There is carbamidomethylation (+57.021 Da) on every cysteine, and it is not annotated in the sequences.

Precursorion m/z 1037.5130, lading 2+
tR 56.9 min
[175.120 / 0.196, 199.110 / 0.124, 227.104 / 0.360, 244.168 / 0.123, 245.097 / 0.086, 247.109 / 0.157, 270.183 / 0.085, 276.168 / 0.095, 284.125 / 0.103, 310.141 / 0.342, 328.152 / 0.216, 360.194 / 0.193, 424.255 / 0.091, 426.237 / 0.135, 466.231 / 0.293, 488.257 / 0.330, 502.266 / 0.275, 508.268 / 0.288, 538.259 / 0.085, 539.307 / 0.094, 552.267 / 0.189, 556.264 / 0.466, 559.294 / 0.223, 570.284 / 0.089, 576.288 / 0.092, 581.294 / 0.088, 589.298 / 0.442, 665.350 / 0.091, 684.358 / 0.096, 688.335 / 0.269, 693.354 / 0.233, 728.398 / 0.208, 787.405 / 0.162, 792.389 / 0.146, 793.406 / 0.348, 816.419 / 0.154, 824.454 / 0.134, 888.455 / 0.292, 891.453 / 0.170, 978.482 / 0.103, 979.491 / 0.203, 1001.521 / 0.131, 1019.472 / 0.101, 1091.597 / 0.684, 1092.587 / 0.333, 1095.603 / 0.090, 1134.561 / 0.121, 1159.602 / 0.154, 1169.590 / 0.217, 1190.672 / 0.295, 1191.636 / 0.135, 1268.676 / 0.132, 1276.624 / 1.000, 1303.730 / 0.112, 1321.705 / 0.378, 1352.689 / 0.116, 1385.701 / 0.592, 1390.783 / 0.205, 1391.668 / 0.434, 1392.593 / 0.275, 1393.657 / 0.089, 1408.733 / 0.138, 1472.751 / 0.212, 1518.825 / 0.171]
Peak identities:
175.120 → y1 +R
276.168 → y2 +T
502.266 → y4 +PE
589.298 → y5 +S
816.419 → y7 +NI
979.491 → y8 +Y
1276.624 → y11 +PAE
570.284 → b5
552.267 → b5-H2O
665.350 → b6-H2O
284.125 → int. DPA
310.141 → int. PET-H2O
328.152 → int. PET
556.264 → int. PETLD
688.335 → int. PAEYNI
Best match: (fo)-TLPETLDPAEYNISPETR 0.80
Measured neutral mass: 2073.011 Da

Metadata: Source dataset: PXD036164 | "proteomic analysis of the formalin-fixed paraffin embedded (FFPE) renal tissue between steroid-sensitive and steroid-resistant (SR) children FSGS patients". This one is from Homo sapiens. Peptides were produced with trypsin as the protease. How were the spectra acquired? On Q Exactive HF, using HCD.